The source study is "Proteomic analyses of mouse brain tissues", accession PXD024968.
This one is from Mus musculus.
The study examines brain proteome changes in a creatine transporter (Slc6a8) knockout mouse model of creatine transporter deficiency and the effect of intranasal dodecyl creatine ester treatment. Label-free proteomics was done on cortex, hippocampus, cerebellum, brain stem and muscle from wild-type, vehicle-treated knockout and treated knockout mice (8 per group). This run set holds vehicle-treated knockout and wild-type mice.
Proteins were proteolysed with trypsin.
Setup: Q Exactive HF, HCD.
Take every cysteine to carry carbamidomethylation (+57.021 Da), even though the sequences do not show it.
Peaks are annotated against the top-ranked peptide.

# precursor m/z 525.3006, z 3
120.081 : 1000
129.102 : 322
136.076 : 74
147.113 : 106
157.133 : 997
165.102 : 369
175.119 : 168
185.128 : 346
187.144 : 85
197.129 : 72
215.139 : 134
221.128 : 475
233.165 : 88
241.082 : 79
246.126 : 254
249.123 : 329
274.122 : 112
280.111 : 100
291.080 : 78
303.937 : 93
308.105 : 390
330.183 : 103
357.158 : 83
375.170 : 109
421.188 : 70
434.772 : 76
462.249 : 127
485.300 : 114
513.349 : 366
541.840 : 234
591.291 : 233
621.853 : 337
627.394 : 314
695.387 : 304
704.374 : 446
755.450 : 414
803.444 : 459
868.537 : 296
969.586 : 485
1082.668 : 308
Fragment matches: 147.11 (y1+) | 513.35 (y4+) | 627.39 (y5+) | 755.45 (y6+) | 868.54 (y7+) | 434.77 (y7++) | 969.59 (y8+) | 485.30 (y8++) | 1082.67 (y9+) | 541.84 (y9++) | 621.85 (y10++) | 695.39 (y11++) | 185.13 (b2+) | 129.10 (y1-H2O+) | 157.13 (a2+) | 187.14 (internal LT-CO) | 197.13 (internal LT-H2O) | 215.14 (internal LT) | 246.13 (internal CL-CO) | 274.12 (internal CL) | 280.11 (internal FC-CO) | 308.11 (internal FC) | 357.16 (internal CLT-H2O) | 375.17 (internal CLT) | 421.19 (internal LFC) | 120.08 (imm. F)
Peptide matches:
* ALFCLTLQNPLRK 0.99
Mods: only the fixed ones
Theoretical neutral mass: 1572.8810 Da
Error: -0.7 ppm
Bonds covered: 9 of 12
Protein: Voltage-dependent L-type calcium channel subunit alpha-1S (Cacna1s, Q02789)
Measured neutral mass: 1572.880 Da
Order not shown by the fragments: A1-L2, P10-R12